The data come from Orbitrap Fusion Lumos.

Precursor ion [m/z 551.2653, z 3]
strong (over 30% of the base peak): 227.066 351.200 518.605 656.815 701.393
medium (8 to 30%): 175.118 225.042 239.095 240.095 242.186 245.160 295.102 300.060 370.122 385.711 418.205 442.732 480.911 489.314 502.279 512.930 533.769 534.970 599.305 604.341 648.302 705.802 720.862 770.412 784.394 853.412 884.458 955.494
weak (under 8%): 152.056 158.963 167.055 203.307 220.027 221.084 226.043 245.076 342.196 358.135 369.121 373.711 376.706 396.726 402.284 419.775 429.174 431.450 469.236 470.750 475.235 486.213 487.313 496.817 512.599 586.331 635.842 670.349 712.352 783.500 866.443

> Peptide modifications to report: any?
Yes, this peptide has phosphorylation on S8.

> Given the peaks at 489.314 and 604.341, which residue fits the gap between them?
The residue matching the gap of 115.027 is aspartate (D), residue mass 115.027.

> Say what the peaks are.
  175.118 y1+
  242.186 b2+
  245.160 y4++
  342.196 y6-H2O++
  351.200 y6++
  358.135 internal-DNQ
  385.711 y7-H3PO4++
  402.284 y3+
  429.174 internal-DNQA
  442.732 y8-H3PO4++
  489.314 y4+
  518.605 parent-H3PO4+++
  586.331 y5-H2O+
  604.341 y5+
  656.815 y12-H3PO4++
  670.349 b6+
  701.393 y6+
  705.802 y12++
  720.862 y13-H3PO4++
  770.412 y7-H3PO4+
  784.394 b7+
  853.412 b8-H3PO4+
  884.458 y8-H3PO4+
  955.494 y9-H3PO4+

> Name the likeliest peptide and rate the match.
LKDNQANS[Phospho]PDSVKR
Chance of being right: 99%

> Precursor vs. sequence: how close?
Theoretical m/z 551.2648; mass error +0.9 ppm.

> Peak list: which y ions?
y1, y3, y4, y5, y6 and y12.